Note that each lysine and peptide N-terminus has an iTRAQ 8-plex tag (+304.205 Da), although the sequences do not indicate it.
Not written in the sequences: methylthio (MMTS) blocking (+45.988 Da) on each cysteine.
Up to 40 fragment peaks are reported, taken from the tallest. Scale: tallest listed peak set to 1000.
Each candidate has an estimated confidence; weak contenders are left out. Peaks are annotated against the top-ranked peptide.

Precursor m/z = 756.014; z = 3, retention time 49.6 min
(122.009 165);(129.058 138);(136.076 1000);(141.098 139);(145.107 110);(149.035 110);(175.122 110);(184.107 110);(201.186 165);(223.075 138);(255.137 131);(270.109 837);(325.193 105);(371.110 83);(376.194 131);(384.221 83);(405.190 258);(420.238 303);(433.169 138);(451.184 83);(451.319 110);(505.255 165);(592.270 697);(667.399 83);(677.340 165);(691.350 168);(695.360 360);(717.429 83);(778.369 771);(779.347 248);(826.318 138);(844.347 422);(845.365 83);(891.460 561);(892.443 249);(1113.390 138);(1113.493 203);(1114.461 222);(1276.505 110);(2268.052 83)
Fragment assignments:
m/z 136.076: imm. Y
m/z 175.122: y1
m/z 270.109: int PGD
m/z 376.194: y3
m/z 420.238: b1
m/z 433.169: int PGDY
m/z 592.270: y5
m/z 677.340: b4-H2O
m/z 691.350: y6
m/z 695.360: b4
m/z 778.369: y7
m/z 844.347: b5
m/z 891.460: y8
m/z 1276.505: b9
Matches: {"DSSTCPGDYVLSVSENSR": "confident, 99%"}
Mods: only the fixed ones
Share of listed intensity explained: 61%
Cleavages seen: 10 of 17

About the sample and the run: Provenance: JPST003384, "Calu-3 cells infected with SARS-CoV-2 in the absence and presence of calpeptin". Material from Homo sapiens was analysed. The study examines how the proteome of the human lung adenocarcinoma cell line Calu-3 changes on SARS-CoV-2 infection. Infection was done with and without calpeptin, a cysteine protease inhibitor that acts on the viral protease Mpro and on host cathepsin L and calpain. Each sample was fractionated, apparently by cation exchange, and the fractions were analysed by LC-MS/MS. Conditions of this sample: strain: Calu-3; material: cells. Protease for the digest: trypsin. Spectra were acquired on TripleTOF 5600.